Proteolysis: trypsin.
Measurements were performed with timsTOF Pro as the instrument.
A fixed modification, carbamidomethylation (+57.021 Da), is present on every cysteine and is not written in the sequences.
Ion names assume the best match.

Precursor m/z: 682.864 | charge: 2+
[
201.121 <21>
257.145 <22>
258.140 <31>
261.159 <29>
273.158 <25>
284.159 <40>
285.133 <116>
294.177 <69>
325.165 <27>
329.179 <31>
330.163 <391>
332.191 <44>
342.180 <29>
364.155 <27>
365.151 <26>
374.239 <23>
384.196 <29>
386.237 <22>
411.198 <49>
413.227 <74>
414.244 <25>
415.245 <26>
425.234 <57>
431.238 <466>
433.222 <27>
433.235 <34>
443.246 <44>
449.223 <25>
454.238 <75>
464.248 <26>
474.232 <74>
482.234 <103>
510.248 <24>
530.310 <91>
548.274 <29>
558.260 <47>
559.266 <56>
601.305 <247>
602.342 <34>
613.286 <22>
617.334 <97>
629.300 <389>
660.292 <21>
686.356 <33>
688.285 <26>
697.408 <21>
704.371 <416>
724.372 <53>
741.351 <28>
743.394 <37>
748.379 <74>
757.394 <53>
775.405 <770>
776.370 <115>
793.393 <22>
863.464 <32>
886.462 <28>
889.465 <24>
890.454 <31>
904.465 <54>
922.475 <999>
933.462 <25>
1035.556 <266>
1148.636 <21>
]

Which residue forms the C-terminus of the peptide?
K, lysine.

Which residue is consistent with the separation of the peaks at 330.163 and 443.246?
The spacing comes out at 113.083. That corresponds to leucine or isoleucine (L/I), residue mass 113.084.

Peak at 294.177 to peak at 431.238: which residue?
The interval measures 137.061 and matches histidine (H), residue mass 137.059.

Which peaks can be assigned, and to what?
261.159 = internal LF | 285.133 = internal HF | 294.177 = y2 | 330.163 = b3 | 374.239 = internal LLF | 411.198 = internal SSVH | 413.227 = y3-18 | 425.234 = b4-18 | 431.238 = y3 | 443.246 = b4 | 530.310 = y4 | 617.334 = y5 | 686.356 = y6-18 | 704.371 = y6 | 748.379 = b7 | 757.394 = y7-18 | 775.405 = y7 | 904.465 = y8-18 | 922.475 = y8 | 1035.556 = y9 | 1148.636 = y10

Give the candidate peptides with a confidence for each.
TDLLFASSVHFK - 0.99

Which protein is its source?
Angiotensinogen (LOC113057014, A0A6P6L5F8, Carassius auratus), residues 245 to 256 (shared; other genes: 9).

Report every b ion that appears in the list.
b3, b4 and b7.